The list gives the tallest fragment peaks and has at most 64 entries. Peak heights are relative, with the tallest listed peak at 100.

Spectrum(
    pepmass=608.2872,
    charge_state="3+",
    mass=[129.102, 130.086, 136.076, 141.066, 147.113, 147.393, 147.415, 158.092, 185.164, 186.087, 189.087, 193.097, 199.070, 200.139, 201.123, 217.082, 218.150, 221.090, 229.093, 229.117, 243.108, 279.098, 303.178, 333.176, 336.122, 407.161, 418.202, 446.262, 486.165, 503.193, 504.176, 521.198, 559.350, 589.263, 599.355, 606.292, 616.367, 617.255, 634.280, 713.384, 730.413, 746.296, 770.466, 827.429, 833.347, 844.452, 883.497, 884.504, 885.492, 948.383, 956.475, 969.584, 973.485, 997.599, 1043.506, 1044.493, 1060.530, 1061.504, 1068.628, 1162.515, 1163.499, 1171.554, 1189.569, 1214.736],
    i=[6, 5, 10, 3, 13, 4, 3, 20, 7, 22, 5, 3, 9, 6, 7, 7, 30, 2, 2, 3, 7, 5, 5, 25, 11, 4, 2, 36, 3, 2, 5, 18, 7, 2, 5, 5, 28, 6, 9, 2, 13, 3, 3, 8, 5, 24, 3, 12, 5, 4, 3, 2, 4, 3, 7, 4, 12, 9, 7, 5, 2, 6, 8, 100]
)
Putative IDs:
  NAGYDIESENNGIIDAK [confident, 99%]
PTMs: none
Calculated monoisotopic mass: 1821.8381 Da
Precursor error: +0.9 ppm
Intensity explained: 67%
Bond coverage: 14 of 16
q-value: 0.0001
Species: Trichoplusia ni
Measured neutral mass: 1821.840 Da
Peak labels: [(147.113, "y1"), (218.150, "y2"), (333.176, "y3"), (446.262, "y4"), (559.350, "y5"), (616.367, "y6"), (730.413, "y7"), (844.452, "y8"), (973.485, "y9"), (1060.530, "y10"), (1189.569, "y11"), (186.087, "b2"), (243.108, "b3"), (521.198, "b5"), (634.280, "b6"), (129.102, "y1-H2O"), (130.086, "y1-NH3"), (200.139, "y2-H2O"), (201.123, "y2-NH3"), (713.384, "y7-NH3"), (827.429, "y8-NH3"), (956.475, "y9-NH3"), (1043.506, "y10-NH3"), (1171.554, "y11-H2O"), (503.193, "b5-H2O"), (504.176, "b5-NH3"), (617.255, "b6-NH3"), (746.296, "b7-NH3"), (158.092, "a2"), (606.292, "a6"), (189.087, "int ES-CO"), (193.097, "int GY-CO"), (199.070, "int ES-H2O"), (217.082, "int ES"), (221.090, "int GY"), (229.093, "int NN"), (229.117, "int DI"), (279.098, "int YD"), (336.122, "int GYD"), (136.076, "imm Y")]

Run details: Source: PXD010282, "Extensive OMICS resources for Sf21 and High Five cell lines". Species in the dataset: Spodoptera frugiperda and Trichoplusia ni. Peptides were generated by digestion with trypsin. Fragment peaks have been charge-reduced to 1+ wherever their charge could be determined.